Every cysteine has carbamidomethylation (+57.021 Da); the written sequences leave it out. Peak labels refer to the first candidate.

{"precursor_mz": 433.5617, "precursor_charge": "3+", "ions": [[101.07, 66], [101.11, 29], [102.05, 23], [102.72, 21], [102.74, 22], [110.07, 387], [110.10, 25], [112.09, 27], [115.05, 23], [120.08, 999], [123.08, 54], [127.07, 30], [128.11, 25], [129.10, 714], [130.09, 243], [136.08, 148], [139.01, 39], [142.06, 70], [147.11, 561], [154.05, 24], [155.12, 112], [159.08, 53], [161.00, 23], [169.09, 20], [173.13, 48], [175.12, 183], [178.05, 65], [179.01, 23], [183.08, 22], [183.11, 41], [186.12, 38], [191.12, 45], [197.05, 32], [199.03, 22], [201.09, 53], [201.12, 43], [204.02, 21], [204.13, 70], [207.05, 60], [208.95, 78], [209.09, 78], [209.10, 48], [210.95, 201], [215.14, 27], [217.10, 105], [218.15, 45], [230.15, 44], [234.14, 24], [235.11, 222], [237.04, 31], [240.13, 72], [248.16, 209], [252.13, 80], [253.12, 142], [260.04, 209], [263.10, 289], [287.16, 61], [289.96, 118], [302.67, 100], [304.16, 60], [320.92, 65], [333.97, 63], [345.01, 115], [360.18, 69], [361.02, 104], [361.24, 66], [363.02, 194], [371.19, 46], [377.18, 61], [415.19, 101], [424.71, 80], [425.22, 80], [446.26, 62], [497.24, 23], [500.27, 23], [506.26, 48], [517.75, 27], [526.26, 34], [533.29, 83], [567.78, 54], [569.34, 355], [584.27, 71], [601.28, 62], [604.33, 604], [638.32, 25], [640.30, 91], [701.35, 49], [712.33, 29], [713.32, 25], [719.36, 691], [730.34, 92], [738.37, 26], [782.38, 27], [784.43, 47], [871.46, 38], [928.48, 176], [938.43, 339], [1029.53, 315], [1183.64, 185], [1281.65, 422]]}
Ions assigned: 101.07 = immonium Q, 101.11 = immonium K, 110.07 = immonium H, 129.10 = y1-H2O+, 130.09 = y1-NH3+, 147.11 = y1+, 230.15 = y2-H2O+, 248.16 = y2+, 252.13 = b2-H2O+, 253.12 = b2-NH3+, 361.24 = y3+, 371.19 = b3+, 497.24 = b5-H2O+, 506.26 = y10-H2O++, 517.75 = b10-NH3++, 526.26 = b10++, 567.78 = b11-H2O++, 569.34 = y5+, 584.27 = b6-H2O+, 712.33 = b7-H2O+, 713.32 = b7-NH3+, 730.34 = b7+, 784.43 = y7+, 871.46 = y8+, 928.48 = y9+, 938.43 = b9+, 1029.53 = y10+
Candidate: [Delta:H(2)C(2)]-DKTGSSQHAITK (confidence 85%)
Modifications: an acetaldehyde adduct on the N-terminus
Precursor mass error: +0.5 ppm
Share of listed intensity explained: 36%
Bond coverage: 8 of 11
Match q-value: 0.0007
Measured neutral mass: 1297.663 Da

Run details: The sample was taken from Nicotiana benthamiana. Recorded for this sample: material: leaf nuclear fractions and isolated Cajal bodies; extract: fluorescence-activated sorted nuclei and particles, crosslink reversed; method: label-free, Orbitrap Exploris 480, top20 HCD; pooled peak list. The proteins underwent trypsin digestion. Note that fragments of known charge are reported as if singly charged.